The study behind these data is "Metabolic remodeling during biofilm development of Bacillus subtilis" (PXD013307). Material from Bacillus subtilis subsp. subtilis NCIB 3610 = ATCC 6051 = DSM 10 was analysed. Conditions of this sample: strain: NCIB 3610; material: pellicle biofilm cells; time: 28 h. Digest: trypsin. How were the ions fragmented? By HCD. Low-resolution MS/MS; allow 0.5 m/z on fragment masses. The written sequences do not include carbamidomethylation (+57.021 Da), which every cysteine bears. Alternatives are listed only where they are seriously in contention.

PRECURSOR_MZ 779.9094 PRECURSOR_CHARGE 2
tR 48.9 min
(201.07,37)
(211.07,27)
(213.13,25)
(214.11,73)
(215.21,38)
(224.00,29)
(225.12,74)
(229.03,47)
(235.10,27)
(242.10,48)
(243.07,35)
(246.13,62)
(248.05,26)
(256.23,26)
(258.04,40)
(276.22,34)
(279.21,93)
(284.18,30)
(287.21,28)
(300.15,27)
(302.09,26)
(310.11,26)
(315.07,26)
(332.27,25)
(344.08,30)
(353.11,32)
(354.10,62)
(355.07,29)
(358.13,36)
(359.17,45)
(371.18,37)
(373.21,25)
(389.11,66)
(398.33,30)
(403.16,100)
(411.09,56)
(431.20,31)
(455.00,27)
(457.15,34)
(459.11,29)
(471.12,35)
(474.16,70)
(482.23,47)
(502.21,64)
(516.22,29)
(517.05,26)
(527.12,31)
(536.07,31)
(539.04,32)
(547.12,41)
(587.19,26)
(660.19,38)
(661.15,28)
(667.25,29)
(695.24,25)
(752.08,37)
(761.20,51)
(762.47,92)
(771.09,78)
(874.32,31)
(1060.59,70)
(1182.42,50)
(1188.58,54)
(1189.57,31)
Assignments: y2 +VK = 246.13, y3 +I = 359.17, y4 +D = 474.16, y5 +W = 660.19, y6 +T = 761.20, y7 +I = 874.32, y8^2 +E = 502.21, y9 +G = 1060.59, y11 +GA = 1188.58, b2 +QL = 242.10, b3 +E = 371.18, b2-H2O = 224.00, b2-NH3 = 225.12, b3-H2O = 353.11, b3-NH3 = 354.10, b4-NH3 = 411.09, b5-NH3 = 482.23, b7-H2O = 667.25, a2 = 214.11, precursor-H2O^2 = 771.09, y11 isotope = 1189.57
Likeliest peptide: QLEGAGEITWDIVK, 0.99
Modifications: none | Theoretical neutral mass: 1557.8039 Da | Error: +0.2 ppm | Intensity explained: 41% | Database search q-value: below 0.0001 | Order not shown by the fragments: Q1-L2, G4-A5, V13-K14